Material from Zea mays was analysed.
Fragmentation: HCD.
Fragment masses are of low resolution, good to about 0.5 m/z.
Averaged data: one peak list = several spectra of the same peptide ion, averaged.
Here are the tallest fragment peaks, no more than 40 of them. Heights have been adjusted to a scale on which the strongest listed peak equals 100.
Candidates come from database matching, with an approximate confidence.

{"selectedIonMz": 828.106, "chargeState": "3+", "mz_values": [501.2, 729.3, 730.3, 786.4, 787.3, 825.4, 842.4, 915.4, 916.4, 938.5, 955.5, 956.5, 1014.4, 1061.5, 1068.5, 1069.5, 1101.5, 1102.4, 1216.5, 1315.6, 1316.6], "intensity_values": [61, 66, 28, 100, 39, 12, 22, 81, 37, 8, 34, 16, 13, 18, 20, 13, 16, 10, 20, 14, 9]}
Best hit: VLNMVEGVLLVVDSVEGPMPQTR
How sure: secure, 99%
Modifications: none | Formula: C108H184N28O34S2 | Monoisotopic mass: 2481.2971 Da
Labelled peaks:
| m/z | ion |
|---|---|
| 501.2 | y4+ |
| 729.3 | y6+ |
| 730.3 | y6+ iso1 |
| 786.4 | y7+ |
| 787.3 | y7+ iso1 |
| 825.4 | b8-NH3+ |
| 842.4 | b8+ |
| 915.4 | y8+ |
| 916.4 | y8+ iso1 |
| 938.5 | b9-NH3+ |
| 955.5 | b9+ |
| 956.5 | b9+ iso1 |
| 1014.4 | y9+ |
| 1068.5 | b10+ |
| 1069.5 | b10+ iso1 |
| 1101.5 | y10+ |
| 1102.4 | y10+ iso1 |
| 1216.5 | y11+ |
| 1315.6 | y12+ |
| 1316.6 | y12+ iso1 |